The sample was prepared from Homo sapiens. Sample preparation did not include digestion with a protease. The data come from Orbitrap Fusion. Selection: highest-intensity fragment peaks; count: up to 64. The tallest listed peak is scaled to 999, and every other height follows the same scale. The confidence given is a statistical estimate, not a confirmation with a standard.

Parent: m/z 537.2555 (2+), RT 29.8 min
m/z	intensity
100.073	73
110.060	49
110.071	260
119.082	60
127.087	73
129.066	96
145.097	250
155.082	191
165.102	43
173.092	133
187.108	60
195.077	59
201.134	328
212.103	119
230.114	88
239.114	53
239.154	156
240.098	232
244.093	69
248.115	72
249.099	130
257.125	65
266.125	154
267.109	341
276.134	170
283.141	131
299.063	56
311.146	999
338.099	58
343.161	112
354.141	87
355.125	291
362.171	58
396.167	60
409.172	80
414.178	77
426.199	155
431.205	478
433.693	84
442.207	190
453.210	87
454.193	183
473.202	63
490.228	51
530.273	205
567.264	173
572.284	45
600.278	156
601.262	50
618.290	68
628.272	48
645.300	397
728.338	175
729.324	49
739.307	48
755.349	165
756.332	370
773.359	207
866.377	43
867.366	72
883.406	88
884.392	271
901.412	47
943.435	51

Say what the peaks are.
immonium H 110.071, a2 145.097, b2-H2O 155.082, b2 173.092, TQ-H2O internal 212.103, TQ internal 230.114, QD internal 244.093, y4-NH3^2+ 257.125, y2-H2O 266.125, y2-NH3 267.109, FQ internal 276.134, b3-H2O 283.141, QDV internal 343.161, DVF internal 362.171, y3-NH3 414.178, y3 431.205, y7-H2O^2+ 442.207, TQQD internal 473.202, QDVF internal 490.228, y4 530.273, y5-NH3 628.272, y5 645.300, y6-H2O 755.349, y6-NH3 756.332, y6 773.359, y7-H2O 883.406, y7-NH3 884.392, y7 901.412

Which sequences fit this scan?
ATQQDVFQH - very high

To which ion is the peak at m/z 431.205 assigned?
The annotation at m/z 431.205 is y3, which stands for the last 3 residues (FQH), charge 1+.